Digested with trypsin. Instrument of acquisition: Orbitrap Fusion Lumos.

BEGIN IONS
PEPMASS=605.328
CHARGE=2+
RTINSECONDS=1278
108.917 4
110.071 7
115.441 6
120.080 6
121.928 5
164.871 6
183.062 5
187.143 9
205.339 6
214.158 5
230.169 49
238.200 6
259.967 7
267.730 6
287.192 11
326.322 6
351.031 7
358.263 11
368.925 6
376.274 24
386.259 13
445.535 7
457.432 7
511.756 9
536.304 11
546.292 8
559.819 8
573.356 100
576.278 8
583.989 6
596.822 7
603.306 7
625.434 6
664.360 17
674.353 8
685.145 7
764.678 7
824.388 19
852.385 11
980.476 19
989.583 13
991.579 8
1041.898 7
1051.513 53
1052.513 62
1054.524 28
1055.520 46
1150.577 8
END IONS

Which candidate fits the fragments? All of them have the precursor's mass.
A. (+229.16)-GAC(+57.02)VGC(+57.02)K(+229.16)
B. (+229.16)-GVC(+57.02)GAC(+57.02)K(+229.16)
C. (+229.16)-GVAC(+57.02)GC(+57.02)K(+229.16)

Choice B ((+229.16)-GVC(+57.02)GAC(+57.02)K(+229.16)).

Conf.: 0.99
Peak annotations:
230.169: tag ion
287.192: b1
358.263: a2
376.274: y1
386.259: b2
536.304: y2
546.292: b3
596.822: parent-17^2
603.306: b4
664.360: y4
674.353: b5
824.388: y5